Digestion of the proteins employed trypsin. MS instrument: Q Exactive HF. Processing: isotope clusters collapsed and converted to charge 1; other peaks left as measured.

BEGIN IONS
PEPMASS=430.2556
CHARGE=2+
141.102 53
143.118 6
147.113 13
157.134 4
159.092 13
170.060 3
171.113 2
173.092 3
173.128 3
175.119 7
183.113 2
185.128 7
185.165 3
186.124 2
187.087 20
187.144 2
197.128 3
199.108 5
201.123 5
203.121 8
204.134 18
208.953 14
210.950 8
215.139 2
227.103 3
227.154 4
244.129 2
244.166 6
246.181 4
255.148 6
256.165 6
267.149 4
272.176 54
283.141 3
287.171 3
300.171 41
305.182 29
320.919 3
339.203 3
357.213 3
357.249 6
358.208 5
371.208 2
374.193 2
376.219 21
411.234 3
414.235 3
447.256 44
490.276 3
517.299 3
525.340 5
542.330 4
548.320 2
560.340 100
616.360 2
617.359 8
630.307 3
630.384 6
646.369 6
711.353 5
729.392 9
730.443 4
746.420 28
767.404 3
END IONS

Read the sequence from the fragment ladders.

The precursor ion at m/z 430.2556 carries charge 2+, so its neutral mass is 858.497 Da.

y ladder from the C-terminus, baseline water + proton = 19.018:
y1 147.113: +128.095 = K
y2 204.134: +57.021 = G
y3 305.182: +101.048 = T
y4 376.219: +71.037 = A
y5 447.256: +71.037 = A
y6 560.340: +113.084 = L/I
y7 746.420: +186.080 = W
Gap from the last y ion to MH+: 113.08 = L/I

The matched peptide is LWIAATGK, calculated mass 858.496 Da. These steps cannot tell L from I.

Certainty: almost certain, 99%
Peaks accounted for: 147.113: y1, 157.134: int. IA-CO, 159.092: immonium W, 173.092: int. AT, 185.128: int. IA, 186.124: y2-H2O, 204.134: y2, 244.129: int. AAT, 256.165: int. IAA, 272.176: a2, 287.171: y3-H2O, 300.171: b2, 305.182: y3, 357.213: int. IAAT, 358.208: y4-H2O, 371.208: int. WIA, 376.219: y4, 447.256: y5, 542.330: y6-H2O, 560.340: y6, 729.392: y7-NH3, 746.420: y7